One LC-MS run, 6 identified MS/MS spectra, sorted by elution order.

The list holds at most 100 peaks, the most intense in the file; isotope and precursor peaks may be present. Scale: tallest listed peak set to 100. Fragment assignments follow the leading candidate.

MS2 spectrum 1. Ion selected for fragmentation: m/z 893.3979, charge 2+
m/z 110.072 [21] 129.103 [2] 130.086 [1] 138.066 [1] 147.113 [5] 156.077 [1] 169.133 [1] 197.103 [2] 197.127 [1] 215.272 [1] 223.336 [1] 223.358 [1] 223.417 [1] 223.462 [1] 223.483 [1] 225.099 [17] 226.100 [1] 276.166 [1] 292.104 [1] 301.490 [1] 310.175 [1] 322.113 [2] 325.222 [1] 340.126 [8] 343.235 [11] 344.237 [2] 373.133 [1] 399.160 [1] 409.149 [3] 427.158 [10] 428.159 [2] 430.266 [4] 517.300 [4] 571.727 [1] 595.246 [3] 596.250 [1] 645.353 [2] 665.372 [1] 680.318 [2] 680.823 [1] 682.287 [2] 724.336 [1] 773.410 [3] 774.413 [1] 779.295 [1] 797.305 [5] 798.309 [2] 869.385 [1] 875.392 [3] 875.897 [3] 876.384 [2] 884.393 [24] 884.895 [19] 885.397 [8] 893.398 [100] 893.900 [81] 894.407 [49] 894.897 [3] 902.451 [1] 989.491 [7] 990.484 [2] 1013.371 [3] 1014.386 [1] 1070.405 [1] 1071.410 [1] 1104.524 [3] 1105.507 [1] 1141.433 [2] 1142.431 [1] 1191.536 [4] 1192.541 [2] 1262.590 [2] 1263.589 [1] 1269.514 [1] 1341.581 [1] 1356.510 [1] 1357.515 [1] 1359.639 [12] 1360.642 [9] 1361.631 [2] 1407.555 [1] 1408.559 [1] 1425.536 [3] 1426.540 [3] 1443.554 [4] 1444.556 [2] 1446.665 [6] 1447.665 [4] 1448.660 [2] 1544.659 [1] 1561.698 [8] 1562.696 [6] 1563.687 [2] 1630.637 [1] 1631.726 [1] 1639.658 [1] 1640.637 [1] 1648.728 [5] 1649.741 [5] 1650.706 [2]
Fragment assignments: 110.072 (imm. H); 129.103 (y_1-H2O); 130.086 (y_1-NH3); 147.113 (y_1); 169.133 (int PV-CO); 197.103 (a_2); 197.127 (int PV); 225.099 (b_2); 226.100 (b_2 iso1); 322.113 (b_3-H2O); 325.222 (y_3-H2O); 340.126 (b_3); 343.235 (y_3); 344.237 (y_3 iso1); 399.160 (a_4); 409.149 (b_4-H2O); 427.158 (b_4); 428.159 (b_4 iso1); 430.266 (y_4); 517.300 (y_5); 595.246 (b_6); 596.250 (b_6 iso1); 645.353 (y_6); 680.318 (y_14 2+); 680.823 (y_14 2+ iso1); 682.287 (b_7); 773.410 (y_8); 774.413 (y_8 iso1); 779.295 (b_8-H2O); 797.305 (b_8); 798.309 (b_8 iso1); 884.393 (prec-H2O 2+); 884.895 (prec-H2O 2+ iso1); 885.397 (prec-H2O 2+ iso2); 893.398 (prec 2+); 893.900 (prec 2+ iso1); 894.407 (prec 2+ iso2); 902.451 (y_9); 989.491 (y_10); 1013.371 (b_10); 1070.405 (b_11); 1071.410 (b_11 iso1); 1104.524 (y_11); 1141.433 (b_12); 1142.431 (b_12 iso1); 1191.536 (y_12); 1192.541 (y_12 iso1); 1262.590 (y_13); 1263.589 (y_13 iso1); 1269.514 (b_13); 1356.510 (b_14); 1357.515 (b_14 iso1); 1359.639 (y_14); 1360.642 (y_14 iso1); 1425.536 (b_15-H2O); 1426.540 (b_15-H2O iso1); 1443.554 (b_15); 1444.556 (b_15 iso1); 1446.665 (y_15); 1447.665 (y_15 iso1); 1448.660 (y_15 iso2); 1544.659 (y_16-NH3); 1561.698 (y_16); 1562.696 (y_16 iso1); 1563.687 (y_16 iso2); 1631.726 (y_17-NH3); 1639.658 (b_17); 1648.728 (y_17); 1649.741 (y_17 iso1)
Candidate: HSDSPASDSEGAQSSPVK
Reliability: 0.99

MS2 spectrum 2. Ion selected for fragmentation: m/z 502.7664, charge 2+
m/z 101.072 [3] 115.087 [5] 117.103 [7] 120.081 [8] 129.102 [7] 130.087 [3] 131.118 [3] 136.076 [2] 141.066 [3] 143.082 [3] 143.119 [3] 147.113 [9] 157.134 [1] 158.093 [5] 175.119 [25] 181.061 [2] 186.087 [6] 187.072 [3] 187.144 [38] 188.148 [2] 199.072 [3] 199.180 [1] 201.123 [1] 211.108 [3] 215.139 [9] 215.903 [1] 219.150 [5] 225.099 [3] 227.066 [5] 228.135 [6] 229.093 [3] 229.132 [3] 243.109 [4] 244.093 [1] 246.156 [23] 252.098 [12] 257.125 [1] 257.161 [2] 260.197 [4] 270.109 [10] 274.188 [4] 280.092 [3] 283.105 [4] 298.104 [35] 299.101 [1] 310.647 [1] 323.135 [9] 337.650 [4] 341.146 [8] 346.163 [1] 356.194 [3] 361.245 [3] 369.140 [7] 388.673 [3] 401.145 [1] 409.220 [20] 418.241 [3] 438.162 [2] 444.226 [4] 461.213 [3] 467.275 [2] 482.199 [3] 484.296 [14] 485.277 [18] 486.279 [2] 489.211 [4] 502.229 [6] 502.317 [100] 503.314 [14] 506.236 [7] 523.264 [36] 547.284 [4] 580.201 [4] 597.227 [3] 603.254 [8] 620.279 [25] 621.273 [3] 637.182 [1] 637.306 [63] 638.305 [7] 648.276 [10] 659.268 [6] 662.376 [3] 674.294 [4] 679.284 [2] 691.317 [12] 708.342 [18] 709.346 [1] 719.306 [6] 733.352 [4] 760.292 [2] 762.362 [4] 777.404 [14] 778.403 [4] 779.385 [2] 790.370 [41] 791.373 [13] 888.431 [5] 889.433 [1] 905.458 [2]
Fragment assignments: 101.072 (imm. Q); 129.102 (y_1-H2O); 130.087 (y_1-NH3); 147.113 (y_1); 211.108 (b_2-NH3); 228.135 (b_2); 260.197 (y_2); 361.245 (y_3); 444.226 (y_8-H2O 2+); 662.376 (y_6); 777.404 (y_7); 778.403 (y_7 iso1); 888.431 (y_8-NH3); 889.433 (y_8-NH3 iso1); 905.458 (y_8)
Candidate: VQDTAETLK
Reliability: 0.90

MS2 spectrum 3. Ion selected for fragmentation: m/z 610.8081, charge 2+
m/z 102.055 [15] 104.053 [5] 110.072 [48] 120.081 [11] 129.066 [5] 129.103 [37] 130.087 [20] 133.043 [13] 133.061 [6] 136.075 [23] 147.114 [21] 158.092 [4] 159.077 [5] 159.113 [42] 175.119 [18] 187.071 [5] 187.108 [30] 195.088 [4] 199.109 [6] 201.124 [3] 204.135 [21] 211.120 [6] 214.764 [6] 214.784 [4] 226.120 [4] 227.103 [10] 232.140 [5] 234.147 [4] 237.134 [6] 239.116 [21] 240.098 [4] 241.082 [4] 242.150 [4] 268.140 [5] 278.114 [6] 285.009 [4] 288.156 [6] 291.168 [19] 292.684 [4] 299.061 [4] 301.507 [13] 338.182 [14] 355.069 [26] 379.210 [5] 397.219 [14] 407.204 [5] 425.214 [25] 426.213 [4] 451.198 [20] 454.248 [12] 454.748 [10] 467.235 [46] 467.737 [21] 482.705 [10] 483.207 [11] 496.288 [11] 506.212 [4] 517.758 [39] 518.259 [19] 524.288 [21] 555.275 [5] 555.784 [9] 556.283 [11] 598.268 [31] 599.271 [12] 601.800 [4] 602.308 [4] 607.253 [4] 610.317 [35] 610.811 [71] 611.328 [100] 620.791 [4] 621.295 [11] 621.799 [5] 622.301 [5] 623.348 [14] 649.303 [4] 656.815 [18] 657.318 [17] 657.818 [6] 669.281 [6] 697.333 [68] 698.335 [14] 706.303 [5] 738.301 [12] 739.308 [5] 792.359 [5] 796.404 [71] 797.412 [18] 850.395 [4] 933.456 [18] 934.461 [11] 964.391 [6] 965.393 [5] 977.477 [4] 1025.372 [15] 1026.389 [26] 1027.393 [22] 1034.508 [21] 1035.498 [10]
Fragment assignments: 110.072 (imm. H); 120.081 (imm. F); 129.103 (y_1-H2O); 130.087 (y_1-NH3); 133.043 (imm. C(cam)); 147.114 (y_1); 159.113 (a_2); 187.108 (b_2); 201.124 (int VT); 204.135 (y_2); 211.120 (int TH-CO); 237.134 (int HV); 239.116 (int TH); 288.156 (b_3); 291.168 (y_3); 338.182 (int VTH); 397.219 (a_4); 407.204 (b_4-H2O); 425.214 (b_4); 426.213 (b_4 iso1); 451.198 (y_4); 467.235 (y_8 2+); 467.737 (y_8 2+ iso1); 496.288 (a_5); 517.758 (y_9 2+); 518.259 (y_9 2+ iso1); 524.288 (b_5); 598.268 (y_5); 599.271 (y_5 iso1); 601.800 (prec-H2O 2+); 610.811 (prec 2+); 623.348 (b_6); 697.333 (y_6); 698.335 (y_6 iso1); 796.404 (y_7); 797.412 (y_7 iso1); 933.456 (y_8); 934.461 (y_8 iso1); 1034.508 (y_9)
Candidate: SVTHVVFC[+57.0215]SGK
Reliability: 0.99

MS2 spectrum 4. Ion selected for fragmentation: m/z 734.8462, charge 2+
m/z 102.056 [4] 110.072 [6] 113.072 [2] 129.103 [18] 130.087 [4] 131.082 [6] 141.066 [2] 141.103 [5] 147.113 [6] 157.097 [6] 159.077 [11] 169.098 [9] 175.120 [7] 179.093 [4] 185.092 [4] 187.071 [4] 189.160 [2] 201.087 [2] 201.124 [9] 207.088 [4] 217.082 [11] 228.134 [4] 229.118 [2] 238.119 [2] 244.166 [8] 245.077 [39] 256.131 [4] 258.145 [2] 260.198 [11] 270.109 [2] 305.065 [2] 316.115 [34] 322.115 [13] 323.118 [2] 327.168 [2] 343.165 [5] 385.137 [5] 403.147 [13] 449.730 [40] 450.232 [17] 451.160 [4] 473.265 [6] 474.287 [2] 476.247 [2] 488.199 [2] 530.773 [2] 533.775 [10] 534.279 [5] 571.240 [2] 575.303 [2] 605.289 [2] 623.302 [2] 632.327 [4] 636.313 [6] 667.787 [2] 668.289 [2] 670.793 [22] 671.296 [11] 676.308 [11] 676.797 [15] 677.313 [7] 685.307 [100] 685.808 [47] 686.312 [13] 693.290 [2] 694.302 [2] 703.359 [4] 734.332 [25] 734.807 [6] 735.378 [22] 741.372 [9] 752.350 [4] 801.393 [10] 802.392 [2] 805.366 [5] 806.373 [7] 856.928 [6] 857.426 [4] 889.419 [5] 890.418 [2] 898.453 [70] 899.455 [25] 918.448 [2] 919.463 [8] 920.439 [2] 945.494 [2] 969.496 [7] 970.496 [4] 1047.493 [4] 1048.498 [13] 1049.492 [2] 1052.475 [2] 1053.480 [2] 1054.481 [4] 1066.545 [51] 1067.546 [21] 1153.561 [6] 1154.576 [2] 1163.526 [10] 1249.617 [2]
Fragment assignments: 102.056 (imm. E); 129.103 (y_1-H2O); 130.087 (y_1-NH3); 131.082 (int AS-CO); 141.066 (int AS-H2O); 141.103 (int PA-CO); 147.113 (y_1); 157.097 (int SP-CO); 159.077 (int AS); 169.098 (int PA); 185.092 (int SP); 187.071 (int EG); 201.087 (int EA); 217.082 (a_2); 238.119 (int ASP-H2O); 245.077 (b_2); 256.131 (int ASP); 258.145 (y_2-H2O); 316.115 (b_3); 327.168 (int ASPA); 385.137 (b_4-H2O); 403.147 (b_4); 449.730 (y_8 2+); 450.232 (y_8 2+ iso1); 476.247 (y_9-H2O 2+); 533.775 (y_10 2+); 534.279 (y_10 2+ iso1); 571.240 (b_6); 575.303 (y_5); 623.302 (int PPEGEI); 801.393 (y_7); 802.392 (y_7 iso1); 898.453 (y_8); 899.455 (y_8 iso1); 969.496 (y_9); 970.496 (y_9 iso1); 1066.545 (y_10); 1067.546 (y_10 iso1)
Candidate: DEASPAPPEGEIEK
Reliability: 0.99

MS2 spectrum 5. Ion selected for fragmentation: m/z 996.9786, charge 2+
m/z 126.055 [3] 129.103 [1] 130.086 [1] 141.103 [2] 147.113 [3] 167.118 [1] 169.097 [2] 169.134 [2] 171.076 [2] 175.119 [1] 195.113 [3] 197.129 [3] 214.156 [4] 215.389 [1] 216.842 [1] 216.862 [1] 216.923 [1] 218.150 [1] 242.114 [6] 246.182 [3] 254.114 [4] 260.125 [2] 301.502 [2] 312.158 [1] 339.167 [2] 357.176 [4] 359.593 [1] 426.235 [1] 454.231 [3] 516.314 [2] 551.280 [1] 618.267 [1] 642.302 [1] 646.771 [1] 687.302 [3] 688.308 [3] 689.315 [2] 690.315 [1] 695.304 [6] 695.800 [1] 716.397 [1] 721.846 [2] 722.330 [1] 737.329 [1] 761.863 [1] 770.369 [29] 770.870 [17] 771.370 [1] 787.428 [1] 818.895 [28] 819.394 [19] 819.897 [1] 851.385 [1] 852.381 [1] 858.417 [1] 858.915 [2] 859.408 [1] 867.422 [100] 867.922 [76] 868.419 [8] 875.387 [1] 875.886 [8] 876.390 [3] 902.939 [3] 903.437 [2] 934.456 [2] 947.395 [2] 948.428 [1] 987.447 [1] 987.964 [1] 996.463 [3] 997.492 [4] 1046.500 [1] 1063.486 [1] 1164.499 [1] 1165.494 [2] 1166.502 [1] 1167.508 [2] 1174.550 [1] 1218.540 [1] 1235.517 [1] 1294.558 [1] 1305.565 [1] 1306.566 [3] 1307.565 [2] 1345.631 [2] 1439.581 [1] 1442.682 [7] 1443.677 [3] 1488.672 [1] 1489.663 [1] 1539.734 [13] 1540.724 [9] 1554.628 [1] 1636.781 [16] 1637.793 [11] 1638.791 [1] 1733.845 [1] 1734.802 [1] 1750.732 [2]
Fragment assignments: 129.103 (y_1-H2O); 130.086 (y_1-NH3); 141.103 (int AP-CO); 147.113 (y_1); 167.118 (int PP-CO); 169.097 (int AP); 171.076 (b_2-H2O); 195.113 (int PP); 242.114 (b_3-H2O); 246.182 (y_2); 260.125 (b_3); 339.167 (b_4-H2O); 357.176 (b_4); 426.235 (a_5); 454.231 (b_5); 516.314 (y_5); 551.280 (b_6); 716.397 (y_7); 721.846 (y_14 2+); 761.863 (y_15-NH3 2+); 770.369 (y_15 2+); 770.870 (y_15 2+ iso1); 771.370 (y_15 2+ iso2); 787.428 (y_8); 818.895 (y_16 2+); 819.394 (y_16 2+ iso1); 819.897 (y_16 2+ iso2); 858.417 (y_17-H2O 2+); 858.915 (y_17-NH3 2+); 867.422 (y_17 2+); 867.922 (y_17 2+ iso1); 868.419 (y_17 2+ iso2); 902.939 (y_18 2+); 903.437 (y_18 2+ iso1); 987.964 (prec-H2O 2+); 1174.550 (y_11); 1345.631 (y_13); 1442.682 (y_14); 1443.677 (y_14 iso1); 1539.734 (y_15); 1540.724 (y_15 iso1); 1636.781 (y_16); 1637.793 (y_16 iso1); 1638.791 (y_16 iso2); 1733.845 (y_17)
Candidate: TSAPPPPGNEEEAAENGVVK
Reliability: 0.90

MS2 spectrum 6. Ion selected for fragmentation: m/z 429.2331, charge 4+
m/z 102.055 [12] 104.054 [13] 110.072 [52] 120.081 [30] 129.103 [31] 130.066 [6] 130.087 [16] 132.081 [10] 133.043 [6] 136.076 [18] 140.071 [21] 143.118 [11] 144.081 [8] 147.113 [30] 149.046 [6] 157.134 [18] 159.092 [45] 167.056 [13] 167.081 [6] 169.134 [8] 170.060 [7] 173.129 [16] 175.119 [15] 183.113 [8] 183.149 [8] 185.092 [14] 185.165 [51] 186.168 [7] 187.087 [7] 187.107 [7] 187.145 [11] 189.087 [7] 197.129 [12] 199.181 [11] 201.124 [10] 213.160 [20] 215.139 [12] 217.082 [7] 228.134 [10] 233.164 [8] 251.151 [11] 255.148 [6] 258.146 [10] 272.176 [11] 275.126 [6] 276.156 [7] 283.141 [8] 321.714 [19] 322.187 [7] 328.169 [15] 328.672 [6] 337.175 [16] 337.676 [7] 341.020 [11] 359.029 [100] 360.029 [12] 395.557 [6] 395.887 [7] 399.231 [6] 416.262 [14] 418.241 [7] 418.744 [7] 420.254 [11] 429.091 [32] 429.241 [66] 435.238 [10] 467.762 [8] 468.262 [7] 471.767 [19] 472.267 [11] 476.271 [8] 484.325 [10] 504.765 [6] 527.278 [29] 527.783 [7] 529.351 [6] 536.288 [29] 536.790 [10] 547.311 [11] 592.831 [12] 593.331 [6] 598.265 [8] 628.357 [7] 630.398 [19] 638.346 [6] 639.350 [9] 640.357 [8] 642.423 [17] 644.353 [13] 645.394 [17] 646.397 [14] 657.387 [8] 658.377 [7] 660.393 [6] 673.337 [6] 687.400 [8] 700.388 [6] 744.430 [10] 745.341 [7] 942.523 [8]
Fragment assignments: 102.055 (a_1); 110.072 (imm. H); 129.103 (y_1-H2O); 130.066 (y_2-NH3 2+); 130.087 (y_1-NH3); 147.113 (y_1); 159.092 (imm. W); 258.146 (y_2-H2O); 276.156 (y_2); 322.187 (y_6-NH3 2+); 395.557 (y_10 3+); 399.231 (y_7 2+); 467.762 (y_8 2+); 468.262 (y_8 2+ iso1); 476.271 (y_4); 527.278 (y_9-H2O 2+); 527.783 (y_9-H2O 2+ iso1); 536.288 (y_9 2+); 536.790 (y_9 2+ iso1); 547.311 (y_5); 592.831 (y_10 2+); 593.331 (y_10 2+ iso1); 660.393 (y_6)
Candidate: ETWILHHHIATVEK
Reliability: 0.99

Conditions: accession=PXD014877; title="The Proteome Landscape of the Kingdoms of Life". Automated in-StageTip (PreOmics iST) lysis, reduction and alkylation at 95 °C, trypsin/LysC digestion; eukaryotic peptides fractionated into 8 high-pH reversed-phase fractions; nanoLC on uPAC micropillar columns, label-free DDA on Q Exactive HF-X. Experimental condition: organism: Gallus gallus; fraction: high-pH fraction 7. enzyme=trypsin. The experiment used HCD for fragmentation.